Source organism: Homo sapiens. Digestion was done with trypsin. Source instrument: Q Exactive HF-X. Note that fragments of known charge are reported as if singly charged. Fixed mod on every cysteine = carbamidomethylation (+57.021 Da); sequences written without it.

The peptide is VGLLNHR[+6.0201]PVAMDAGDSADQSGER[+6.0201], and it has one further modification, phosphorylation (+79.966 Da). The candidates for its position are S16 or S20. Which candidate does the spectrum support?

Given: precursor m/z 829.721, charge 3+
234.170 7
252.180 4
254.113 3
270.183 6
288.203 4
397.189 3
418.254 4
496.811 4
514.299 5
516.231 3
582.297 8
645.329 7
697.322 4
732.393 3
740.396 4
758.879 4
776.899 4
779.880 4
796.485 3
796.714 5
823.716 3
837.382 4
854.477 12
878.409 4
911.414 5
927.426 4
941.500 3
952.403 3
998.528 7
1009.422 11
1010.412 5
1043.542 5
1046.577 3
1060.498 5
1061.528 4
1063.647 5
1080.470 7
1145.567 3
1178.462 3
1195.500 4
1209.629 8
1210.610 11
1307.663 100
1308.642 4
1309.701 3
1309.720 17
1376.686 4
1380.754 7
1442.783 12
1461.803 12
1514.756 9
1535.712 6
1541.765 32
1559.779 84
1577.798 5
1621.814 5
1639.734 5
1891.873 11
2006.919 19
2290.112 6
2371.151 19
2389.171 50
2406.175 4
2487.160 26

The location is S16: VGLLNHR[+6.0201]PVAMDAGDS[+79.9663]ADQSGER[+6.0201]. The evidence from y5 at 582.297 and y6 at 697.322 fits S16 and not S20.

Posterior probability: 0.99
Annotated peaks: 270.18 -> b3; 496.81 -> b9++; 582.30 -> y5; 697.32 -> y6; 776.90 -> b15++; 796.49 -> b7; 823.72 -> precursor-H2O+++; 837.38 -> y8-H3PO4; 878.41 -> y17-H3PO4++; 952.40 -> y9-H3PO4; 1009.42 -> y10-H3PO4; 1060.50 -> y20-H3PO4++; 1063.65 -> b10; 1080.47 -> y11-H3PO4; 1145.57 -> y22-H3PO4++; 1178.46 -> y11; 1195.50 -> y12-H3PO4; 1309.72 -> b12; 1380.75 -> b13; 1621.81 -> b16-H3PO4; 2006.92 -> y19-H3PO4; 2290.11 -> y22-H3PO4; 2487.16 -> precursor